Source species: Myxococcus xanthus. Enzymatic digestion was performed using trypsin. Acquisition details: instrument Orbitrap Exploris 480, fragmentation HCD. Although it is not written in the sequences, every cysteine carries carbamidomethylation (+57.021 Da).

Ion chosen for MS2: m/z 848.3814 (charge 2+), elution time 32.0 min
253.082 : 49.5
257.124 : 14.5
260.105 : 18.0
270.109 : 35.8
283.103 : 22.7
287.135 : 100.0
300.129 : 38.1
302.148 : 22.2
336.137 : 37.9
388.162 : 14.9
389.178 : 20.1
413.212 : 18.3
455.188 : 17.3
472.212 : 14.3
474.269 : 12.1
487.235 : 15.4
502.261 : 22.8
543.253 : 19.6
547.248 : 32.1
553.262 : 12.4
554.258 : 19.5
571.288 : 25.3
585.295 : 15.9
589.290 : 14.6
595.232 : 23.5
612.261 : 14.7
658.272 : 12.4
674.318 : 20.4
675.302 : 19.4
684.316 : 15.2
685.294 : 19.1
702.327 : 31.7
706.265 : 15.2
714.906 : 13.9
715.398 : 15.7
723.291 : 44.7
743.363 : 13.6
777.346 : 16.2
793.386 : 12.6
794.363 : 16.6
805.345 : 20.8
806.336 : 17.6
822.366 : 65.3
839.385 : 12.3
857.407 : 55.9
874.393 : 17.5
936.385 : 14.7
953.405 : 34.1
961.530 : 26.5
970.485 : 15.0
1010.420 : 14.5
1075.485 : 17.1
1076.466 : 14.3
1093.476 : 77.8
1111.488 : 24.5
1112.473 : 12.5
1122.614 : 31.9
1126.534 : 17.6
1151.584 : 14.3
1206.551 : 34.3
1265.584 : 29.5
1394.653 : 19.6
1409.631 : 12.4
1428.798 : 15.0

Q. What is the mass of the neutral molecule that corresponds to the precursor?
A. Multiplying (m/z − 1.00728) by 2 gives a neutral mass of 1694.748 Da.

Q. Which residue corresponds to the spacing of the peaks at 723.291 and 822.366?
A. Gap: 99.075 | Match: valine (V) | Residue mass: 99.068

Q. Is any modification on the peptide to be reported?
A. No.

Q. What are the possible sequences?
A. FGMMQQVMGTIGQNPG
ID confidence: 0.98

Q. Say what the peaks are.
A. 287.135 (y(3)), 472.212 (y(5)), 585.295 (y(6)), 743.363 (y(8)), 874.393 (y(9)), 336.137 (b(3)), 595.232 (b(5)), 723.291 (b(6)), 822.366 (b(7)), 953.405 (b(8)), 1010.420 (b(9)), 1409.631 (b(13)), 270.109 (y(3)-NH3), 455.188 (y(5)-NH3), 706.265 (b(6)-NH3), 1206.551 (b(11)-H2O), 794.363 (a(7)), 839.385 (parent-H2O²⁺), 257.124 (int QQ), 260.105 (int MQ), 300.129 (int GQN), 388.162 (int MQQ), 413.212 (int IGQN)

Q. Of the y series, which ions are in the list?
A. y3, y5, y6, y8 and y9.

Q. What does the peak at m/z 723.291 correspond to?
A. Ion: b(6). m/z: 723.291. Corresponds to the first 6 residues (FGMMQQ), charge 1+.

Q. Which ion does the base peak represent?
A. m/z 287.135 represents y(3), namely the last 3 residues (NPG), charge 1+.